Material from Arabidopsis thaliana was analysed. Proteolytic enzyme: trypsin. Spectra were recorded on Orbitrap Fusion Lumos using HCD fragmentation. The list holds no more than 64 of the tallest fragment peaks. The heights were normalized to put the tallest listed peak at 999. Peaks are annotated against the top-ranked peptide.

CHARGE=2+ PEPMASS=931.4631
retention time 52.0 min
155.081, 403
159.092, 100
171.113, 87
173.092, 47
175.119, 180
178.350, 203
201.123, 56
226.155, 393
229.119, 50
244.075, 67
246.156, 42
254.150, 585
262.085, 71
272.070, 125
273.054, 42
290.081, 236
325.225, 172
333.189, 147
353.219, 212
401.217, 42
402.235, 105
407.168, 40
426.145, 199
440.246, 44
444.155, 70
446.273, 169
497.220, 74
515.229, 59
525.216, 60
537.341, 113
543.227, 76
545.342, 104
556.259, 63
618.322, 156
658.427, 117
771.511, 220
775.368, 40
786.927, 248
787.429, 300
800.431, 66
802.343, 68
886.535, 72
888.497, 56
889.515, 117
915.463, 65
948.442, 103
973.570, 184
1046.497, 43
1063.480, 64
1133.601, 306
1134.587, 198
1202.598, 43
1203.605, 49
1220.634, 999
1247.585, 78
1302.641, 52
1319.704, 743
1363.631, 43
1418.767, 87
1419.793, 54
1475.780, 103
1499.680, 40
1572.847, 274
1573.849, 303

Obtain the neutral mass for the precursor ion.
1860.912 Da; that is (m/z − 1.00728) times 2.

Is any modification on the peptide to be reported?
Yes, specifically carbamidomethylation on C2 and carbamidomethylation on C8.

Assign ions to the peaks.
1220.63 -> y11 | 1319.70 -> y12 | 254.15 -> internal PGV | 155.08 -> internal PG | 1133.60 -> y10 | 1573.85 -> y15 iso1 | 787.43 -> y15^2+ iso1 | 1572.85 -> y15 | 786.93 -> y15^2+ | 290.08 -> b2 | 771.51 -> y7 | 353.22 -> internal PGVV | 426.15 -> b4-H2O | 973.57 -> y9 | 175.12 -> y1 | 446.27 -> y4 | 333.19 -> y3 | 272.07 -> b2-H2O | 658.43 -> y6 | 545.34 -> y5 | 1475.78 -> y14 | 1418.77 -> y13 | 543.23 -> b5 | 886.54 -> y8 | 262.09 -> a2 | 444.16 -> b4 | 525.22 -> b5-H2O | 515.23 -> a5 | 201.12 -> internal LS | 229.12 -> internal DI | 1203.61 -> y11-NH3 | 246.16 -> y2

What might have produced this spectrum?
EC[Carbamidomethyl]PGVVSC[Carbamidomethyl]SDILVLSAR
Assignment confidence: 0.99